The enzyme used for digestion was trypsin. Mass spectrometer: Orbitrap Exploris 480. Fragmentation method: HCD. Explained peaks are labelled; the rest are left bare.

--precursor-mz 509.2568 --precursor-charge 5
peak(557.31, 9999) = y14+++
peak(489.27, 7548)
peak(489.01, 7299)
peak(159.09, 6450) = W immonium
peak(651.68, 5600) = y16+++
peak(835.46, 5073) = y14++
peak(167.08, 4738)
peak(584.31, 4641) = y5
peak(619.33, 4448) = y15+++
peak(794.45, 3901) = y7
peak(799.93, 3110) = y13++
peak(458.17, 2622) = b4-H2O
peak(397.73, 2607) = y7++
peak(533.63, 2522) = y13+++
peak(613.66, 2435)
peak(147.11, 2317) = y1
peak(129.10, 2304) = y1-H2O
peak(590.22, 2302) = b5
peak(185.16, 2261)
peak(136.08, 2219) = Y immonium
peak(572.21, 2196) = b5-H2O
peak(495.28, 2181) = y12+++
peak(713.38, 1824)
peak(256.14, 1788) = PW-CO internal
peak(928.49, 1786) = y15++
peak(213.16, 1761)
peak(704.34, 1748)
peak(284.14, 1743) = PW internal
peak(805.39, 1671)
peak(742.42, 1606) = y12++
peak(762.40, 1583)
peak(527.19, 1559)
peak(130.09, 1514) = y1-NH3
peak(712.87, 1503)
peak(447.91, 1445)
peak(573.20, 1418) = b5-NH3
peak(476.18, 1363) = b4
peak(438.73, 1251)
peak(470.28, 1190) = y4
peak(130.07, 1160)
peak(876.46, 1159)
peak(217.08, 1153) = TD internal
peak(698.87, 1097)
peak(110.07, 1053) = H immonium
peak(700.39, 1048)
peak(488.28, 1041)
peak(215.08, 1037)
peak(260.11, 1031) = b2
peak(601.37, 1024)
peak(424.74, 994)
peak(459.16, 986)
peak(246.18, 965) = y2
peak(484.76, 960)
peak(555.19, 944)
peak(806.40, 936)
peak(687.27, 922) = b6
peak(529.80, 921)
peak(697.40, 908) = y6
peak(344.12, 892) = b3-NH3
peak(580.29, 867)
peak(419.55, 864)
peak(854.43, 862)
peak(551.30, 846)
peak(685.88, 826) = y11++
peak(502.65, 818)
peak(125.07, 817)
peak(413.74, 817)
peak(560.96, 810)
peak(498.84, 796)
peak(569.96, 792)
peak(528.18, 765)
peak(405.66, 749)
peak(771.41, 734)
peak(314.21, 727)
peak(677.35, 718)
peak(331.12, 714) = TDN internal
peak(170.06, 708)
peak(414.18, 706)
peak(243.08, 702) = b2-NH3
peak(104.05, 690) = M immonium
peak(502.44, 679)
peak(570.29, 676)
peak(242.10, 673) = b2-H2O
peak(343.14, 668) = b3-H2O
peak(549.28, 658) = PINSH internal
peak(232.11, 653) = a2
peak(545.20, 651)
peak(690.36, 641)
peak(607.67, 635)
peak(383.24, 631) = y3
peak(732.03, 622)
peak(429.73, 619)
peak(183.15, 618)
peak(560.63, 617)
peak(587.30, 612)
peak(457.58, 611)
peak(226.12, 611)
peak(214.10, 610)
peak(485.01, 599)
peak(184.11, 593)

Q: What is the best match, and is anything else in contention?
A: QMTDNPWADIERKYPINSHVK (almost certain, 99%)

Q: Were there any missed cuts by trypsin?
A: Uncut after R12 and K13; total 2.